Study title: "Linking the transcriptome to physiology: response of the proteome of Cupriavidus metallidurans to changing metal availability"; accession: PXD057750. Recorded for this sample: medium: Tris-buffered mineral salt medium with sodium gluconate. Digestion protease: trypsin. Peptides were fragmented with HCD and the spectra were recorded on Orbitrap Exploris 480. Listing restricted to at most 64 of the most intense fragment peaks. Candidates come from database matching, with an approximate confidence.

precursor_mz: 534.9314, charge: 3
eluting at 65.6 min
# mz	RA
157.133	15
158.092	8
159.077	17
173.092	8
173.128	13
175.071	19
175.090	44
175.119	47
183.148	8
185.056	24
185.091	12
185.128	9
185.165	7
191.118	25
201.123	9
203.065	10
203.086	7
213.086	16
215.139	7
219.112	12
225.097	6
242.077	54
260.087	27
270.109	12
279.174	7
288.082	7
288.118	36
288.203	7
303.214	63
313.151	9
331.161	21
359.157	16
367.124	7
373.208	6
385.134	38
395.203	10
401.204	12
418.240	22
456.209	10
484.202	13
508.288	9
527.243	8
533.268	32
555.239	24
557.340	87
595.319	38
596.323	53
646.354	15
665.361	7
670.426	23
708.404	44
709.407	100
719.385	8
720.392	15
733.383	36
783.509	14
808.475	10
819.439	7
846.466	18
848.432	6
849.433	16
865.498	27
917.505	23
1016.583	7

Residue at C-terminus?
R, arginine.

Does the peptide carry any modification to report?
Yes, modified as follows: deamidation on N12.

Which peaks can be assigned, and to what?
158.092 = y1-NH3; 175.090 = a2; 175.119 = y1; 203.086 = b2; 270.109 = int. PDG; 288.082 = int. DGD; 303.214 = y2; 359.157 = int. N[Deamidated]DK; 385.134 = int. PDGD; 418.240 = y3; 484.202 = int. PDGDV; 533.268 = y4; 555.239 = int. PDGDVA; 646.354 = y5; 733.383 = y6; 846.466 = y7; 917.505 = y8; 1016.583 = y9

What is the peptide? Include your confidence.
AMPDGDVALSLN[Deamidated]DKR
Assignment confidence: 0.99

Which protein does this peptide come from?
Beta sliding clamp (dnaN, Q1LSI8), residues 82 to 96.

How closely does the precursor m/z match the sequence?
The calculated m/z is 534.9313, so the error is +0.3 ppm.

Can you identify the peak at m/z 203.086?
The ion at m/z 203.086 is b2, corresponding to the first 2 residues (AM), charge 1+.

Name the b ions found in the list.
b2.